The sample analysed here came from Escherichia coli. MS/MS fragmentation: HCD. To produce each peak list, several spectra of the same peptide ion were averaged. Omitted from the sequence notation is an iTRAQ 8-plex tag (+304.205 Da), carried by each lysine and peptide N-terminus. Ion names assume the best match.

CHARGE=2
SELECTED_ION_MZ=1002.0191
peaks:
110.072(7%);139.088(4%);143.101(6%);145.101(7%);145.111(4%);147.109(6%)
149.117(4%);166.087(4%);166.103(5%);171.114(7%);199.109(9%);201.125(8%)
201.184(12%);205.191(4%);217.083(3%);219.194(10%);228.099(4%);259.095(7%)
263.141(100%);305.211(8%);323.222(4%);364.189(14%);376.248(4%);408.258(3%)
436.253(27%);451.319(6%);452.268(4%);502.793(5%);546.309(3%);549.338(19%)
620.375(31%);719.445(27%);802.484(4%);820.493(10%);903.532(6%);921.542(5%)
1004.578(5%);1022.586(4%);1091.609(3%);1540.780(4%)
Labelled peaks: 166.087 y1, 171.114 internal AV, 199.109 internal TP, 201.125 internal VT, 217.083 internal SE, 263.141 y2, 305.211 intact tag, 364.189 y3, 408.258 a1, 436.253 b1, 549.338 b2, 620.375 b3, 719.445 b4, 802.484 b5-18, 820.493 b5, 903.532 b6-18, 921.542 b6, 1004.578 b7-18, 1022.586 b7, 1091.609 b8-18, 1540.780 b13
Best hit: MIAVTTTSGTGSEVTPF
Confidence in the match: very high
PTMs: only the fixed ones
Molecular formula: C80[13C]7H143N20[15N]O30S
Monoisotopic mass: 2002.0236 Da
Bond coverage: 11 of 16
Order not fixed by the main ion series: S8-E13